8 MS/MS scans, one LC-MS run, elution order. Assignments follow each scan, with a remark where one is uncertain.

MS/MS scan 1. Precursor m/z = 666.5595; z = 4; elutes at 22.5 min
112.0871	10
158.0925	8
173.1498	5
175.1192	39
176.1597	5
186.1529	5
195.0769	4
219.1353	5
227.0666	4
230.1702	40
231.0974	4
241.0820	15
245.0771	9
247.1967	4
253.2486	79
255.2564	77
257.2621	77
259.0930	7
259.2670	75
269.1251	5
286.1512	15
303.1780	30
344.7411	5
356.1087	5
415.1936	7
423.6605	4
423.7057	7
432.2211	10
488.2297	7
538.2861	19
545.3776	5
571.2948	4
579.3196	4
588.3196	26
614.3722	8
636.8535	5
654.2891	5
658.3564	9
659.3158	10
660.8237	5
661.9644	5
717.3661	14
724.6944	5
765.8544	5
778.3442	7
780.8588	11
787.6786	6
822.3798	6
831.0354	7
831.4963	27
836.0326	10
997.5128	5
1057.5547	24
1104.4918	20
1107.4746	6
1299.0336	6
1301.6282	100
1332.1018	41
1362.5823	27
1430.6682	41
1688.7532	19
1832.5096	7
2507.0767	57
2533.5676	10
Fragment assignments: y1 (175.1192), y2 (303.1780), y3 (432.2211), y4 (588.3196), y5 (717.3661), y6²⁺ (423.7057), y7²⁺ (488.2297), y8 (1104.4918), y10 (1362.5823), b3 (831.4963), b5²⁺ (538.2861), b7 (1301.6282), b8 (1430.6682), b10 (1688.7532), b15³⁺ (787.6786), y1-NH3 (158.0925), y2-NH3 (286.1512), y3-NH3 (415.1936), y4-NH3 (571.2948), b5-H2O (1057.5547), precursor²⁺ (1332.1018), internal-ED(-18.01) (227.0666), internal-EE-CO (231.0974), internal-EE-H2O (241.0820), internal-ED (245.0771), internal-EE (259.0930), internal-ED(-18.01)E (356.1087), Imm-R-NH3 (112.0871), whole tag (230.1702)
Ranking:
1. (+229.16)-K(+229.16)EDEDED(-18.01)EEEEEEREQR (confidence 55%)
2. (+229.16)-K(+229.16)EDEDE(-18.01)DEEEEEEREQR (confidence 20%)
3. (+229.16)-K(+229.16)EDED(-18.01)EDEEEEEEREQR (confidence 10%)
Positional isomers that this scan does not fully resolve.

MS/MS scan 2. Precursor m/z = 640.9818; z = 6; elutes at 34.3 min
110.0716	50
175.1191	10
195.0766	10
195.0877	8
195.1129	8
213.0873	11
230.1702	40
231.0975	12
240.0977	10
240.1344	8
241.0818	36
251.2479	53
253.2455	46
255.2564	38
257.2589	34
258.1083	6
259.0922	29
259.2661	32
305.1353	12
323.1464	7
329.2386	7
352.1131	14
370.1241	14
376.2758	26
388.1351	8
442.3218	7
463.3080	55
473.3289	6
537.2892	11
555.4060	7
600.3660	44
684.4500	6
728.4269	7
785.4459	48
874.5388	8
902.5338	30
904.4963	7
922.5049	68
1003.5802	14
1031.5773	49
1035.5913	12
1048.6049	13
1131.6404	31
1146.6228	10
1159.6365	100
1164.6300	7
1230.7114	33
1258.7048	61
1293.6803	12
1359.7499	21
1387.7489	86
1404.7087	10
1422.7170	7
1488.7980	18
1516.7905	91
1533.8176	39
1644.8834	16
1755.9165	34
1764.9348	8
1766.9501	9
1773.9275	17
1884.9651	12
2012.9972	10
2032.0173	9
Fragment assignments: y1 (376.2758), y2 (463.3080), y3 (600.3660), y4 (728.4269), y5 (785.4459), y6 (922.5049), y7 (1035.5913), y8 (1164.6300), y9 (1293.6803), y10 (1422.7170), b10 (1644.8834), b11 (1773.9275), b13 (2032.0173), y6-H2O (904.4963), y8-H2O (1146.6228), y10-H2O (1404.7087), b11-H2O (1755.9165), b12-H2O (1884.9651), internal-HGQ (323.1464), internal-EEE-H2O (370.1241), internal-EEE (388.1351), Imm-H (110.0716), whole tag (230.1702)
Ranking:
1. GEEK(+229.16)EQVEEK(+229.16)EEEEEEEEEIHGQHSK(+229.16) (confidence 99%)
Modifications: a TMT 6/10/11-plex tag on K4, a TMT 6/10/11-plex tag on K10 and a TMT 6/10/11-plex tag on K26

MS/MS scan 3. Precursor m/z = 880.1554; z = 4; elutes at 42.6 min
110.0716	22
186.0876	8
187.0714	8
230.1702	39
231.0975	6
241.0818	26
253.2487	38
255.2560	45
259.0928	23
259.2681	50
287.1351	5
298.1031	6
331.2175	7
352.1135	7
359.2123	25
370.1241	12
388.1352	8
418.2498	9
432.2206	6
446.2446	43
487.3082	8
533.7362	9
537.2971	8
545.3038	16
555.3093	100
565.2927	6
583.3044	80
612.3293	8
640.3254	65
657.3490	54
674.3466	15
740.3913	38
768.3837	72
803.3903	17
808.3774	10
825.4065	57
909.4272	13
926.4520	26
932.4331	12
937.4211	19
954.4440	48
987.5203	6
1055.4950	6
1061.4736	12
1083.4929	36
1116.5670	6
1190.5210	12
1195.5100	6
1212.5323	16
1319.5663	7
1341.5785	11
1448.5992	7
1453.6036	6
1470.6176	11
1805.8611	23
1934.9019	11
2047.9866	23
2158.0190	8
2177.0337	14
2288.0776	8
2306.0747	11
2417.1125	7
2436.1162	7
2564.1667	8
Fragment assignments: y4 (545.3038), y5 (674.3466), y6 (803.3903), y7 (932.4331), y8 (1061.4736), y9 (1190.5210), y10 (1319.5663), y12 (1805.8611), y14 (2047.9866), y15 (2177.0337), y16 (2306.0747), y18 (2564.1667), b1 (359.2123), b2 (446.2446), b3 (583.3044), b4 (640.3254), b5 (768.3837), y16-H2O (2288.0776), y17-H2O (2417.1125), b3-H2O (565.2927), b10-NH3 (1453.6036), a1 (331.2175), a2 (418.2498), a3 (555.3093), a4 (612.3293), a5 (740.3913), internal-GQ (186.0876), internal-EE-CO (231.0975), internal-EE-H2O (241.0818), internal-EE (259.0928), internal-EEE-H2O (370.1241), internal-EEE (388.1352), internal-EK(+229.16) (487.3082), Imm-H (110.0716), whole tag (230.1702)
Ranking:
1. (+229.16)-ESHGQWEEEEELEK(+229.16)EEEEEEEIQR (confidence 75%)

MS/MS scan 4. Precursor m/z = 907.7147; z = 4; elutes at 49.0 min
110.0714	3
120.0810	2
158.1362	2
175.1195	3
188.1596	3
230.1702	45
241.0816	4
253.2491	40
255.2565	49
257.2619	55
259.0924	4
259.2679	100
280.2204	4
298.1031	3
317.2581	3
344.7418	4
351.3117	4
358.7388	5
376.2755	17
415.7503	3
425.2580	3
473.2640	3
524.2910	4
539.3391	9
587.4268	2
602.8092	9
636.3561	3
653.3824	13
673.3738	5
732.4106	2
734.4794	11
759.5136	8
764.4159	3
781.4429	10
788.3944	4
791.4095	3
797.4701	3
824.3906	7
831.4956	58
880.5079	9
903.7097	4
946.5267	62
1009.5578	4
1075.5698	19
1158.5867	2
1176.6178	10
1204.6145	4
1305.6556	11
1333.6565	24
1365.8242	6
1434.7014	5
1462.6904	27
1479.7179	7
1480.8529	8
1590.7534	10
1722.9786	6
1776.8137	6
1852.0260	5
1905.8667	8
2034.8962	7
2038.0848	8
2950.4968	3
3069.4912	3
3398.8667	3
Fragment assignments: y1 (376.2755), y2 (539.3391), y3 (653.3824), y4 (781.4429), y5 (880.5079), y7 (1365.8242), y8 (1480.8529), y9²⁺ (797.4701), y10 (1722.9786), y11 (1852.0260), y13 (2038.0848), b1 (587.4268), b2²⁺ (358.7388), b3 (831.4956), b4 (946.5267), b5 (1075.5698), b6 (1204.6145), b6²⁺ (602.8092), b7 (1333.6565), b8 (1462.6904), b9 (1590.7534), b10²⁺ (824.3906), b11 (1776.8137), b12 (1905.8667), b13 (2034.8962), y3-NH3 (636.3561), y4-NH3 (764.4159), y8-NH3²⁺ (732.4106), b19-NH3²⁺ (1479.7179), a6 (1176.6178), a7 (1305.6556), a8 (1434.7014), internal-EE-H2O (241.0816), internal-EE (259.0924), whole tag (230.1702)
Ranking:
1. (+229.16)-K(+229.16)EDDEEEEQGEEEIN(+0.98)K(+229.16)QVQNYK(+229.16) (confidence 70%)
2. (+229.16)-K(+229.16)EDDEEEEQGEEEINK(+229.16)Q(+0.98)VQNYK(+229.16) (confidence 30%)
Positional isomers that this scan does not fully resolve.

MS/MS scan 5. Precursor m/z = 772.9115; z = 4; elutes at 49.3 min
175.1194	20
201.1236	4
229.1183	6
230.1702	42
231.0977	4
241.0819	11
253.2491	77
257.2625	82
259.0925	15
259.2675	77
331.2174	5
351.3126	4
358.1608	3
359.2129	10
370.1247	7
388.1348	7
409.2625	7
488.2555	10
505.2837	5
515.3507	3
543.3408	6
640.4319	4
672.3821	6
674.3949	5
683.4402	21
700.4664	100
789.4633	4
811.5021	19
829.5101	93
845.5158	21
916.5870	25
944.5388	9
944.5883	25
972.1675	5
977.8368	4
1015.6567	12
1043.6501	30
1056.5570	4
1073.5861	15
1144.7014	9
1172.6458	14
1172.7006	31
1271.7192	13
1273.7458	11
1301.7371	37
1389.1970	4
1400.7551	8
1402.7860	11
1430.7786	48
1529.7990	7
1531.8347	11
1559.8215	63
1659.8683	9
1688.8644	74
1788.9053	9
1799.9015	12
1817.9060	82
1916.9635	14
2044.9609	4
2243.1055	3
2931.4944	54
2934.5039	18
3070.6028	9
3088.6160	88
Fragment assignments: -
Ranking: not identified

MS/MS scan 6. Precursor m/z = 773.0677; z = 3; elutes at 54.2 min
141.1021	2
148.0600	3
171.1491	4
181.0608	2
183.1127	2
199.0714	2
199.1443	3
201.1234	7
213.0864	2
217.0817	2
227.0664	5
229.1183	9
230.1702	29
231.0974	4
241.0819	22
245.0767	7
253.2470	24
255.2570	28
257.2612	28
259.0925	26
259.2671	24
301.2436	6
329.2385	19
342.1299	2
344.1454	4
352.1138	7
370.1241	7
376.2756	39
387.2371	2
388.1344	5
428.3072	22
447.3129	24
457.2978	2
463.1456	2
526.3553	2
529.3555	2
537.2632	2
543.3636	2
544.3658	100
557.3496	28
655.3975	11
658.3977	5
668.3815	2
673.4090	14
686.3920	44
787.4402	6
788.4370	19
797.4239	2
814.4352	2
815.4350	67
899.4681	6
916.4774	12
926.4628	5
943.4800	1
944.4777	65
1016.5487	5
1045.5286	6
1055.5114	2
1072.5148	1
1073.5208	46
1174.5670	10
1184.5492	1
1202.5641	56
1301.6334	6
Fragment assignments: -
Ranking: not identified

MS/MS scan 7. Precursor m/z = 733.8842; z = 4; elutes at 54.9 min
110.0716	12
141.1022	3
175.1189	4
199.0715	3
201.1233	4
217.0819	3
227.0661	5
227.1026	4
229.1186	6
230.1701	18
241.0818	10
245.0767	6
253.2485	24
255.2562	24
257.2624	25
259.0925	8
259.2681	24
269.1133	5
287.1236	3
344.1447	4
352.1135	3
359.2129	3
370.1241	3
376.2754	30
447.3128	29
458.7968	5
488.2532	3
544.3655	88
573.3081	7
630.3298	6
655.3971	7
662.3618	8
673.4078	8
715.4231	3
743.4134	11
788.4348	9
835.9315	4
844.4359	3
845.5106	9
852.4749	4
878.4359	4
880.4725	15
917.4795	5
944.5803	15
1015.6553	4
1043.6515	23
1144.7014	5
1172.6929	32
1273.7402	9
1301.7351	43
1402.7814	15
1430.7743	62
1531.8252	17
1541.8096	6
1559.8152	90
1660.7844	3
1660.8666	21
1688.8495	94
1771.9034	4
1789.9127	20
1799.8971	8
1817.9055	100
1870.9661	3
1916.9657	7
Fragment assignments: -
Ranking: none found

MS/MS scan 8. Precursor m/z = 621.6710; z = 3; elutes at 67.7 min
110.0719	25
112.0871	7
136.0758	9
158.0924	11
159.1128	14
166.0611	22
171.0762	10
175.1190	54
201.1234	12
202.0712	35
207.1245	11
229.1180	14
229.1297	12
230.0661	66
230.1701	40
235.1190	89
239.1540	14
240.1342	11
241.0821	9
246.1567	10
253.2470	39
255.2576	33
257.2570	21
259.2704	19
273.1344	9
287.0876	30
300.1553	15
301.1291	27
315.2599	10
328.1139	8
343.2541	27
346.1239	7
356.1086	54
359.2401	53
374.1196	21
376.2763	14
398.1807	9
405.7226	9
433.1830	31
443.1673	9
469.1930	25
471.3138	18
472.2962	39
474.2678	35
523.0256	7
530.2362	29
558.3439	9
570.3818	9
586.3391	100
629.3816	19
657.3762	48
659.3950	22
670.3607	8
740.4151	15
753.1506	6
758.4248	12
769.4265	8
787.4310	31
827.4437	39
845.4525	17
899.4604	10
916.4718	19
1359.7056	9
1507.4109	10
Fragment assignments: y1 (175.1190), y2 (246.1567), y3 (359.2401), y4 (474.2678), y7 (787.4310), y8 (916.4718), b1 (343.2541), b2 (472.2962), b3 (586.3391), b4 (657.3762), b5 (758.4248), b6 (845.4525), y1-NH3 (158.0924), y2-NH3 (229.1297), y7-H2O (769.4265), b5-H2O (740.4151), b6-H2O (827.4437), a1 (315.2599), a3 (558.3439), a4 (629.3816), internal-ALD (300.1553), Imm-R-NH3 (112.0871), whole tag (230.1701)
Ranking:
1. (+229.16)-LENATSVEEALDIAR isolated at M+3 (confidence 99%)
Modifications: a TMT 6/10/11-plex tag on the N-terminus

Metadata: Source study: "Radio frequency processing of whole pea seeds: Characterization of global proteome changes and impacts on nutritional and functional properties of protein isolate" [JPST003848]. The sample was taken from Lathyrus oleraceus subsp. oleraceus. Experimental condition: material: seed protein isolate. Protease used: trypsin. Measured on Q Exactive.